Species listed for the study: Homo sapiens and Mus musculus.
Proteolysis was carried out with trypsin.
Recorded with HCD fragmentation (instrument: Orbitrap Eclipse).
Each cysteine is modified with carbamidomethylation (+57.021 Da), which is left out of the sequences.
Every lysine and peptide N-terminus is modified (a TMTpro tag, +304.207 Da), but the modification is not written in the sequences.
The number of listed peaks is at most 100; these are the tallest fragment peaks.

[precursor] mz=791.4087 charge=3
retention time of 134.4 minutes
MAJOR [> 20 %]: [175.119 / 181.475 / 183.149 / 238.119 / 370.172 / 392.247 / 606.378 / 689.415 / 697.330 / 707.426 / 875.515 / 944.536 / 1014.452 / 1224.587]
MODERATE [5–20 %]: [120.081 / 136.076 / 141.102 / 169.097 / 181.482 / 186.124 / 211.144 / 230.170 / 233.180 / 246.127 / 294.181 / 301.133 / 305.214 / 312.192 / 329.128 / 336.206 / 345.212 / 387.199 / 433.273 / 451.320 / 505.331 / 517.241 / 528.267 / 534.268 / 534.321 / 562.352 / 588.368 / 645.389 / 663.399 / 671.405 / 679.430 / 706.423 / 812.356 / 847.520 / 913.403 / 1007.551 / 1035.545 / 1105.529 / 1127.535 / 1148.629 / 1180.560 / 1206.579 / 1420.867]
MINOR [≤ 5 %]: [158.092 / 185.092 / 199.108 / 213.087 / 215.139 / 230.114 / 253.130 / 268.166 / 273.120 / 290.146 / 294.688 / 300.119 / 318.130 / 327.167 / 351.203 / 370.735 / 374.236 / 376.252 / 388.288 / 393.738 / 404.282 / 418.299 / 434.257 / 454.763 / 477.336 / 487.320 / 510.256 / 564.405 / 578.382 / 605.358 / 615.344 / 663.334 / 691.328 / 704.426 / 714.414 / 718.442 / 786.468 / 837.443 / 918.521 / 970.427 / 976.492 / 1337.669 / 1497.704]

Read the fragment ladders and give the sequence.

The neutral mass calculated from the precursor m/z 791.4087 and charge 3+ is 2371.204 Da.

y ladder, read from the C-terminal end, beginning with water plus a proton (19.018):
y1 175.119: +156.101 = R
y2 290.146: +115.027 = D
y3 387.199: +97.053 = P
y4 534.268: +147.069 = F
y5 697.330: +163.062 = Y
y6 812.356: +115.026 = D
y7 913.403: +101.047 = T
y8 1014.452: +101.049 = T
y9 1127.535: +113.083 = L/I
y10 1224.587: +97.052 = P
y11 1337.669: +113.082 = L/I
y12 1497.704: +160.035 = C(+57.02)
From: last y ion; to: whole peptide (MH+); difference: 874.51 = a gap (residues unknown)

The b series is read from the N-terminus and starts from a proton (1.007):
b1 392.247: +391.240 = S with the terminal +304.21
b2 505.331: +113.084 = L/I
b3 606.378: +101.047 = T
b4 707.426: +101.048 = T
b6 875.515: +168.089 = possibly A + P
b7 1035.545: +160.030 = C(+57.02)
b8 1148.629: +113.084 = L/I

Sequence with mass gaps: SLTT[168.089]CLPLTTDYFPDR. L is written for L/I.

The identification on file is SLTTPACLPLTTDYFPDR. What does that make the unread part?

Gap 168.089 -> PA (168.090)
The peptide's calculated mass is 2371.205 Da.

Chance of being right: 99%
Peaks accounted for:
| m/z | ion |
|---|---|
| 1224.587 | y10 |
| 707.426 | b4 |
| 697.330 | y5 |
| 175.119 | y1 |
| 689.415 | b4-H2O |
| 606.378 | b3 |
| 1014.452 | y8 |
| 875.515 | b6 |
| 183.149 | int(LP-CO) |
| 370.172 | y3-NH3 |
| 392.247 | b1 |
| 387.199 | y3 |
| 505.331 | b2 |
| 588.368 | b3-H2O |
| 211.144 | int(LP) |
| 913.403 | y7 |
| 1127.535 | y9 |
| 1035.545 | b7 |
| 169.097 | int(PA) |
| 329.128 | int(PAC) |
| 812.356 | y6 |
| 305.214 | intact tag |
| 120.081 | imm(F) |
| 1007.551 | a7 |
| 528.267 | int(PLTTD) |
| 534.268 | y4 |
| 679.430 | a4 |
| 141.102 | int(PA-CO) |
| 847.520 | a6 |
| 312.192 | int(PLT) |
| 136.076 | imm(Y) |
| 1206.579 | y10-H2O |
| 294.181 | int(PLT-H2O) |
| 1148.629 | b8 |
| 517.241 | y4-NH3 |
| 1337.669 | y11 |
| 487.320 | b2-H2O |
| 185.092 | int(PD-CO) |
| 477.336 | a2 |
| 199.108 | int(TP) |
| 273.120 | y2-NH3 |
| 318.130 | int(TTD) |
| 786.468 | b5-H2O |
| 213.087 | int(PD) |
| 691.328 | int(PLTTDY) |
| 578.382 | a3 |
| 215.139 | int(LT) |
| 300.119 | int(TTD-H2O) |
| 158.092 | y1-NH3 |
| 290.146 | y2 |
| 1497.704 | y12 |